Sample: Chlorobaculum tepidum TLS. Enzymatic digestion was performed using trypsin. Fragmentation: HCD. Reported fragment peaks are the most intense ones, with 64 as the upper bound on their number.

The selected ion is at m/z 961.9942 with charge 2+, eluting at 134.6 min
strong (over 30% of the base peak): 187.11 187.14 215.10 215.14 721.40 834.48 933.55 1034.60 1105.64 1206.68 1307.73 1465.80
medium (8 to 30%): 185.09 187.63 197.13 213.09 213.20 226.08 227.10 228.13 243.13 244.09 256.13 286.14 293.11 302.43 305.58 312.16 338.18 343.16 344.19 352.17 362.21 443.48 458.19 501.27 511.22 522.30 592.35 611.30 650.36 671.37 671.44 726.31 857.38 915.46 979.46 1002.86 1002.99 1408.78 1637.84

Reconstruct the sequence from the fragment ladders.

Precursor m/z = 961.9942, charge = 2+, neutral mass = 1921.974 Da.

y ions, from the C-terminus, starting at water plus a proton (19.018):
y2 338.18: +319.16 = a gap (could be R + Y, in either order)
y4 522.30: +184.12 = a gap (could be A + L/I, in either order)
y5 650.36: +128.06 = Q
y6 721.40: +71.04 = A
y7 834.48: +113.08 = L/I
y8 933.55: +99.07 = V
y9 1034.60: +101.05 = T
y10 1105.64: +71.04 = A
y11 1206.68: +101.04 = T
y12 1307.73: +101.05 = T
y13 1408.78: +101.05 = T
y14 1465.80: +57.02 = G
y16 1637.84: +172.04 = a gap (could be D + G, in either order)
Remaining mass between the last y ion and MH+: 285.14 = a gap (could be E + R, or V + W, in either order)

b series, read from the N-terminus, beginning at a proton (1.007):
b2 215.10: +214.09 = a gap (could be D + V, in either order)
b3 286.14: +71.04 = A
b4 343.16: +57.02 = G
b5 458.19: +115.03 = D

These singly charged ions give only part of the sequence: [214.09]AGDGTTTATVLAQ[184.12][319.16]. Mass does not tell L from I, so L stands for either.

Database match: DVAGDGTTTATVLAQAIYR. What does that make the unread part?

214.09: DV, 214.095 by calculation
184.12: AI, 184.121 by calculation
319.16: YR, 319.164 by calculation
Its calculated mass is 1921.975 Da, and the precursor gives 1921.974.

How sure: 99%
Fragment assignments: 338.18 [y2], 522.30 [y4], 650.36 [y5], 721.40 [y6], 834.48 [y7], 933.55 [y8], 1034.60 [y9], 1105.64 [y10], 1206.68 [y11], 1307.73 [y12], 1408.78 [y13], 1465.80 [y14], 1637.84 [y16], 215.10 [b2], 286.14 [b3], 343.16 [b4], 458.19 [b5], 187.11 [a2], 228.13 [internal VAG], 244.09 [internal AGD]